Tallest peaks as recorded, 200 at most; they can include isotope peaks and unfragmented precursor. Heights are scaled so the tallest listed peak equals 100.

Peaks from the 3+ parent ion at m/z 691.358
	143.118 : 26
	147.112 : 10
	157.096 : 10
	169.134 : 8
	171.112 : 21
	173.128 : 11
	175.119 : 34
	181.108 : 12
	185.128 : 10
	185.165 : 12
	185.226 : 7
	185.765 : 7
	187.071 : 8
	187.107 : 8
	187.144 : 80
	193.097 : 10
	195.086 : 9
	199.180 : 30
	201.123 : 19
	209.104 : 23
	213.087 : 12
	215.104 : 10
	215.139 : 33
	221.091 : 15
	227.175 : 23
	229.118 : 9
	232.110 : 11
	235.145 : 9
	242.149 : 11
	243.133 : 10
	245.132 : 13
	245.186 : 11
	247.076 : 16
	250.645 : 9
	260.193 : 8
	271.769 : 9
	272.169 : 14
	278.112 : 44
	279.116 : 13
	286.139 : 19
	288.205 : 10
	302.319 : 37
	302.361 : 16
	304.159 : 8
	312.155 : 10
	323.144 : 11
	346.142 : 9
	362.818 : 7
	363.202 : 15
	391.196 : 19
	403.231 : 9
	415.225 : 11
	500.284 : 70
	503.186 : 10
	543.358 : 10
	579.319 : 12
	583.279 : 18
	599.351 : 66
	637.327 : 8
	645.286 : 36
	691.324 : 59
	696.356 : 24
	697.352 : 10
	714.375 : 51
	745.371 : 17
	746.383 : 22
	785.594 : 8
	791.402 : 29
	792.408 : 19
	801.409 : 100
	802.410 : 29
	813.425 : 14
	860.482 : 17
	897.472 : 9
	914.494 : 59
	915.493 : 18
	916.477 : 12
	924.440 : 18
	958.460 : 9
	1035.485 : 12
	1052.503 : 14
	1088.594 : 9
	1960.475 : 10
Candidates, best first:
1. TIEAEGLVMDVLSDVPVER	confident
Calculated monoisotopic mass: 2071.0507 Da; Bonds covered: 9 of 18; Observed mass: 2071.052 Da; Order not shown by the fragments: T1-I2, E3-L7, V8-V11, S13-D14
What each peak is:
y1	175.119
y2	304.159
y3	403.231
y4	500.284
y4++	250.645
y5	599.351
y7	801.409
y8	914.494
b2	215.139
b7	714.375
y8-NH3	897.472
b6-H2O	583.279
b7-H2O	696.356
a2	187.144
GL-CO internal	143.118
GL internal	171.112
LS-CO internal	173.128
EG internal	187.071
DV-CO internal	187.107
LS internal	201.123
DV internal	215.104
VE internal	229.118
IE internal	243.133
MD internal	247.076
DVP internal	312.155
VMD internal	346.142
y7 iso1	802.410
y8 iso1	915.493

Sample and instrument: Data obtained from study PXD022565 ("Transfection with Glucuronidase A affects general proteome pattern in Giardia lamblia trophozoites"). This one is from Giardia duodenalis assemblage B. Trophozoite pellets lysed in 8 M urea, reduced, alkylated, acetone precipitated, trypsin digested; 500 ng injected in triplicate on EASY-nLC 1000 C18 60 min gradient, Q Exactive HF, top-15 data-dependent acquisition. Experimental condition: strain: WBC6; material: trophozoites; genotype: wild type (untransfected); medium: modified TYI-S-33. Digestion protease: trypsin. Precursors were fragmented using HCD; instrument: Q Exactive HF.